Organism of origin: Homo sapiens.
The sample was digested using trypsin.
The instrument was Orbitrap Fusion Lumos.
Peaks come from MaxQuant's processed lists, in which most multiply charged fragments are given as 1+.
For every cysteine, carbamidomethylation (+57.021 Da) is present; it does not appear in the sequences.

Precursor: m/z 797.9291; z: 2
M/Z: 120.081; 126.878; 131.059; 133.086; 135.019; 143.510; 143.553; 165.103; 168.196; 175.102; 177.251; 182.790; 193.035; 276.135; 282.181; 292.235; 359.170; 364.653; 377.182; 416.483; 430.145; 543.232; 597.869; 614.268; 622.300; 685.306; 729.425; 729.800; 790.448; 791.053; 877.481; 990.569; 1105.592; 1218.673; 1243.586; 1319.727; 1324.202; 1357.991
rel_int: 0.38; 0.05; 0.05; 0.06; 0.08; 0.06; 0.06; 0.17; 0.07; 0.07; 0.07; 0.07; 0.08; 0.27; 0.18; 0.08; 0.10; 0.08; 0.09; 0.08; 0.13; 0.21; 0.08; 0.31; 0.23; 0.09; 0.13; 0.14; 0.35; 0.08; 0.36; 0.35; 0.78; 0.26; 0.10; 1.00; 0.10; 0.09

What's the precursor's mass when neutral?
Result 1593.844 Da; calc: (m/z − 1.00728) × 2.

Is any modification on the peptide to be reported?
Affirmative: a heavy SILAC label on R13.

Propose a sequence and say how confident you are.
1. FQTIDLSPFLFTR(+10.01) (prob. 99%)

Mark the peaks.
790.448 = y6; 877.481 = y7; 990.569 = y8; 1105.592 = y9; 1218.673 = y10; 1319.727 = y11; 276.135 = b2; 377.182 = b3; 359.170 = b3-H2O; 120.081 = imm(F)

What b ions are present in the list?
b2 and b3.

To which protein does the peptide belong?
FAD-dependent oxidoreductase domain-containing protein 1 (FOXRED1, Q96CU9), residues 461 to 473.

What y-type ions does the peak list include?
y6, y7, y8, y9, y10 and y11.

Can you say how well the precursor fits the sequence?
Since the calculated m/z is 797.9288, the error works out to +0.4 ppm.